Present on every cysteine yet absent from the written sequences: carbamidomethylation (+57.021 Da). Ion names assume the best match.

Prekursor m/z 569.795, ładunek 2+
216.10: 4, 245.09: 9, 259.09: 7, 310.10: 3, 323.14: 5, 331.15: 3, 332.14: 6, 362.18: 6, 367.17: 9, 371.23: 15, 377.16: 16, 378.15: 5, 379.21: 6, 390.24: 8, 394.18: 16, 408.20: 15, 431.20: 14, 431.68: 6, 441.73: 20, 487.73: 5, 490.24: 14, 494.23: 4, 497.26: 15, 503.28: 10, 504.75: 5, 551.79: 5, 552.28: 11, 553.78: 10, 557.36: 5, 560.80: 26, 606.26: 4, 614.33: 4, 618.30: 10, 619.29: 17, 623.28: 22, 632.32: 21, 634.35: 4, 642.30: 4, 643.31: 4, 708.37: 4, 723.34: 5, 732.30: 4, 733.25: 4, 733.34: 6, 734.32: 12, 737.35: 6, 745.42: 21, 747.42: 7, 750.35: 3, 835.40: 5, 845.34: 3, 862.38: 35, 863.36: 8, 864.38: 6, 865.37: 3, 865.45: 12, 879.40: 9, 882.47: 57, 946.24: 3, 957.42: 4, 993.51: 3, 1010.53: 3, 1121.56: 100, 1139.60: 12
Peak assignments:
  503.28 y4
  632.32 y5
  745.42 y6
  882.47 y7
  441.73 y7^2
  1010.53 y8
  394.18 b3
  750.35 b6
  879.40 b7
  371.23 y3-H2O
  614.33 y5-H2O
  865.45 y7-NH3
  993.51 y8-NH3
  497.26 y8-NH3^2
  377.16 b3-NH3
  490.24 b4-NH3
  618.30 b5-H2O
  619.29 b5-NH3
  733.34 b6-NH3
  367.17 b6-NH3^2
  862.38 b7-NH3
  431.20 b7-H2O^2
  431.68 b7-NH3^2
  487.73 b8-H2O^2
  560.80 p-H2O^2
Top hit: QQHLENELK (prob. 0.99)
Mods: none
Molecular formula: C48H79N15O17
Monoisotopic mass: 1137.5778 Da
Bonds covered: 7 of 8
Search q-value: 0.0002
Protein: Utrophin (UTRN, P46939)
Residues: 897-905
Protein's organism: Homo sapiens

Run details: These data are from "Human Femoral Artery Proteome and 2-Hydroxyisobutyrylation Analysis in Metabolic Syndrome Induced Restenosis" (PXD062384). The sample was prepared from Homo sapiens. Protease used: trypsin. Data acquired on timsTOF Pro. Processing: isotope clusters collapsed and converted to charge 1; other peaks left as measured.